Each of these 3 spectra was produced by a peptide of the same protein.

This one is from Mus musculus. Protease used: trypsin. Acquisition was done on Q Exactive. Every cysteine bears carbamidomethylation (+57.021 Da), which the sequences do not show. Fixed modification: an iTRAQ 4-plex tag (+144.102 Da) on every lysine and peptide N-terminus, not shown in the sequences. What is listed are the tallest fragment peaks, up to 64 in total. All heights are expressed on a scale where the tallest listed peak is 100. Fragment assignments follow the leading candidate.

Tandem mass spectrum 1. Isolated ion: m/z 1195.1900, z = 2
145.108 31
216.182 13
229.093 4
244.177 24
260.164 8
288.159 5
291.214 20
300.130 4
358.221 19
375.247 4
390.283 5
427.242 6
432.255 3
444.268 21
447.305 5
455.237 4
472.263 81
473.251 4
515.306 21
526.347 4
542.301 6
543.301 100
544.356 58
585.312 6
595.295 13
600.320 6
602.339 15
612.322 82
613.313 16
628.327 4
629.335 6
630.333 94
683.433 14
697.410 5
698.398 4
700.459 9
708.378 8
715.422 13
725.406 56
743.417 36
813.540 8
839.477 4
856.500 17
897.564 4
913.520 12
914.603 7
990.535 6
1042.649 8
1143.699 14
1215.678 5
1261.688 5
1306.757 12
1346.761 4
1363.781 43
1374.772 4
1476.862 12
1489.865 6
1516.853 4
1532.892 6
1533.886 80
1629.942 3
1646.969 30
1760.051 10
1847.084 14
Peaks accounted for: 291.214 (y(1) +K), 390.283 (y(2) +V), 447.305 (y(3) +G), 544.356 (y(4) +P), 700.459 (y(5) +R), 813.540 (y(6) +L), 1042.649 (y(8) +QT), 1143.699 (y(9) +T), 1306.757 (y(10) +Y), 1363.781 (y(11) +G), 1476.862 (y(12) +L), 1533.886 (y(13) +G), 1646.969 (y(14) +I), 1760.051 (y(15) +L), 1847.084 (y(16) +S), 244.177 (b(1) +V), 358.221 (b(2) +N), 472.263 (b(3) +N), 543.301 (b(4) +A), 630.333 (b(5) +S), 743.417 (b(6) +L), 856.500 (b(7) +I), 913.520 (b(8) +G), 526.347 (y(4)-H2O), 683.433 (y(5)-NH3), 897.564 (y(7)-NH3), 1346.761 (y(11)-NH3), 1516.853 (y(13)-NH3), 1629.942 (y(14)-NH3), 455.237 (b(3)-NH3), 612.322 (b(5)-H2O), 725.406 (b(6)-H2O), 839.477 (b(7)-NH3), 216.182 (a(1)), 444.268 (a(3)), 515.306 (a(4)), 602.339 (a(5)), 715.422 (a(6)), 229.093 (int(NN)), 300.130 (int(NNA)), 145.108 (intact tag)
Match: VNNASLIGLGYTQTLRPGVK - firm, 99%

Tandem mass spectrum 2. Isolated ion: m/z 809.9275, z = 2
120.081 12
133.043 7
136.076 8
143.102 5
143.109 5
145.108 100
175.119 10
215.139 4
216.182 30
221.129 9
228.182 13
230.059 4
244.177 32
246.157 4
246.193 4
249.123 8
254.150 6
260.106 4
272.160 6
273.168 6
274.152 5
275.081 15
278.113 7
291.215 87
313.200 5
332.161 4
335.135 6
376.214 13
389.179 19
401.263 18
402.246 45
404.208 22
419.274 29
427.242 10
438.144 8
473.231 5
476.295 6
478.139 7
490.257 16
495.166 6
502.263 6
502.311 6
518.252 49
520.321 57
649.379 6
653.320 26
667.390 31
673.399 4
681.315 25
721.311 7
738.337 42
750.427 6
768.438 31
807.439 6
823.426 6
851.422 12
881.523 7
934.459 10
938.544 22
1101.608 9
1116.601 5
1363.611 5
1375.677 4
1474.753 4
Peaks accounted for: 291.215 (y(1) +K), 419.274 (y(2) +Q), 520.321 (y(3) +T), 667.390 (y(4) +F), 768.438 (y(5) +T), 881.523 (y(6) +L), 938.544 (y(7) +G), 1101.608 (y(8) +Y), 1375.677 (y(10) +CN), 244.177 (b(1) +V), 404.208 (b(2) +C), 518.252 (b(3) +N), 681.315 (b(4) +Y), 738.337 (b(5) +G), 851.422 (b(6) +L), 401.263 (y(2)-H2O), 402.246 (y(2)-NH3), 502.311 (y(3)-H2O), 649.379 (y(4)-H2O), 750.427 (y(5)-H2O), 721.311 (b(5)-NH3), 934.459 (b(7)-H2O), 216.182 (a(1)), 376.214 (a(2)), 490.257 (a(3)), 653.320 (a(4)), 823.426 (a(6)), 215.139 (int(LT)), 221.129 (int(TF-CO)), 249.123 (int(TF)), 254.150 (int(GLT-H2O)), 272.160 (int(GLT)), 275.081 (int(CN)), 278.113 (int(NY)), 335.135 (int(NYG)), 438.144 (int(CNY)), 495.166 (int(CNYG)), 120.081 (imm. F), 133.043 (imm. C(cam)), 136.076 (imm. Y), 145.108 (intact tag)
Match: VCNYGLTFTQK - firm, 99%

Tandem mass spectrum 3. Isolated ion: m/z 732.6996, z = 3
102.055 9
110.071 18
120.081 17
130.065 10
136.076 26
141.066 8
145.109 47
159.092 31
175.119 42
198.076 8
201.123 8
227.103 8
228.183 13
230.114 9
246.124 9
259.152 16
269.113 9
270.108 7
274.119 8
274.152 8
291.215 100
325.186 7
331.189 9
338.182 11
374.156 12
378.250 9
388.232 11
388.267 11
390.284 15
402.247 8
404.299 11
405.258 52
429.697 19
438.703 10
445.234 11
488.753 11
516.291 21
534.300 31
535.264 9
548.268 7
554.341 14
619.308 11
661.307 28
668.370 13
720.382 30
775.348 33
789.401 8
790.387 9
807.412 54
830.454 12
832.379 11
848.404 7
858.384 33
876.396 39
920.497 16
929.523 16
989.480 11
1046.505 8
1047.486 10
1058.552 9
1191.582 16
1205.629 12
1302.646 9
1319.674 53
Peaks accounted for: 291.215 (y(1) +K), 405.258 (y(2) +N), 534.300 (y(3) +E), 720.382 (y(4) +W), 807.412 (y(5) +S), 920.497 (y(6) +I), 331.189 (b(1) +W), 445.234 (b(2) +N), 661.307 (b(4) +TD), 775.348 (b(5) +N), 876.396 (b(6) +T), 989.480 (b(7) +L), 1046.505 (b(8) +G), 388.232 (y(2)-NH3), 516.291 (y(3)-H2O), 789.401 (y(5)-H2O), 790.387 (y(5)-NH3), 858.384 (b(6)-H2O), 848.404 (a(6)), 201.123 (int(IS)), 246.124 (int(SW-CO)), 274.119 (int(SW)), 102.055 (imm. E), 159.092 (imm. W), 145.109 (intact tag)
Match: WNTDNTLGTEISWENK - firm, 99%

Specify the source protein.
Non-selective voltage-gated ion channel VDAC3 (Vdac3, Q60931).

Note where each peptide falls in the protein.
VCNYGLTFTQK (64-74), WNTDNTLGTEISWENK (75-90), VNNASLIGLGYTQTLRPGVK (237-256).

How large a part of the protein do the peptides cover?
A total of 47 of 283 residues (17%).